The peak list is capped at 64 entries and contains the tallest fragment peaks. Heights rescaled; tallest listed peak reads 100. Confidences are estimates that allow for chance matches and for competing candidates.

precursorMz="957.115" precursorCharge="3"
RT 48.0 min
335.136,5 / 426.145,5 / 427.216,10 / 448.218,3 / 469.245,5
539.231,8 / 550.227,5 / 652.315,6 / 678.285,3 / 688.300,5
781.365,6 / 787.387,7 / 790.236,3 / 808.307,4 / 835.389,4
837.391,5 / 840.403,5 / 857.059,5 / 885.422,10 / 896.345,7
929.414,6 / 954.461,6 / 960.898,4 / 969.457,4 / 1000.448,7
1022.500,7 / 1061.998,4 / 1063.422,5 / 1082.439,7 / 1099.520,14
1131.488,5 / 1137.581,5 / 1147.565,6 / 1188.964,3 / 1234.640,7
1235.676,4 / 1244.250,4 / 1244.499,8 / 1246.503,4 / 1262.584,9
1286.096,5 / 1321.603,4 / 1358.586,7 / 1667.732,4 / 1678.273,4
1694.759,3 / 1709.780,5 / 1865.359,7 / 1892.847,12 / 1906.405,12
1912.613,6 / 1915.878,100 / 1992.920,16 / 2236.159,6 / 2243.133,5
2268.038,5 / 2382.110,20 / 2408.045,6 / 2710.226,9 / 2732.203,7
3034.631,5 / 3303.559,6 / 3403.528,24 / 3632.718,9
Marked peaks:
mz,ion
550.23,y4
808.31,y6
1244.50,y9
426.15,b4
539.23,b5
652.32,b6
781.37,b7
1022.50,b9
1234.64,b11
1063.42,y8-H2O
Putative IDs:
#1 [Gln->pyro-Glu]-QPGC[Carbamidomethyl]LLEQLVLYDIYWSEEMEDR (prob. 90%)
Formula: C128H189N29O42S2
Intensity explained: 12%
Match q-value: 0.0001
Protein: Ribonuclease inhibitor (RNH1, P13489)
Neutral mass: 2868.323 Da

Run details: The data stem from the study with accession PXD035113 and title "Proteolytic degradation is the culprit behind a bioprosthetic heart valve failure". Taxon: Homo sapiens. Cleaved with trypsin. Instrument used: maXis.